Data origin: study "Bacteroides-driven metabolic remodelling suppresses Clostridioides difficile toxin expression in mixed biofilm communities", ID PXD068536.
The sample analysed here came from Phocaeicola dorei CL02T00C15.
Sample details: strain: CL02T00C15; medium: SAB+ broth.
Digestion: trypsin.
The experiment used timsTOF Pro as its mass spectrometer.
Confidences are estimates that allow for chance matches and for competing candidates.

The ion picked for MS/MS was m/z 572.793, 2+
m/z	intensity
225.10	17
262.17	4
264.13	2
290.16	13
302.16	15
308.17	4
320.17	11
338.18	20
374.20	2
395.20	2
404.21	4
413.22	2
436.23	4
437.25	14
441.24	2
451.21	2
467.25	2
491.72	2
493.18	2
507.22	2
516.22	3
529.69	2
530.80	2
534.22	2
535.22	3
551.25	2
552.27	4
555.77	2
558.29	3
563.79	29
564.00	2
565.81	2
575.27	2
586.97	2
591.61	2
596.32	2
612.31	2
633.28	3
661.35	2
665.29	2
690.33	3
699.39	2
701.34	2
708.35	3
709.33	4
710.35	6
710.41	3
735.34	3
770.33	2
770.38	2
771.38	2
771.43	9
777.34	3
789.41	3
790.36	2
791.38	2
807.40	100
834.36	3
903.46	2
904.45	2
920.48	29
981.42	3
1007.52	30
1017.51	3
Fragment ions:
y3 +YVR: 437.25
y6 +GTD: 710.35
y7 +P: 807.40
y7^2: 404.21
y8 +L: 920.48
y9 +S: 1007.52
b2 +HS: 225.10
b3 +L: 338.18
y7-H2O^2: 395.20
y8-NH3: 903.46
b3-H2O: 320.17
b7-H2O: 690.33
precursor-H2O^2: 563.79
PGTDY internal: 534.22
PGTDYV internal: 633.28
Assignment: HSLPGTDYVR (prob. 0.99)
Elemental formula: C50H77N15O16
Matched intensity: 64%
Bond coverage: 5 of 9
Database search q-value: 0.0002
Observed mass: 1143.571 Da
Order not shown by the fragments: G5-D7, Y8-R10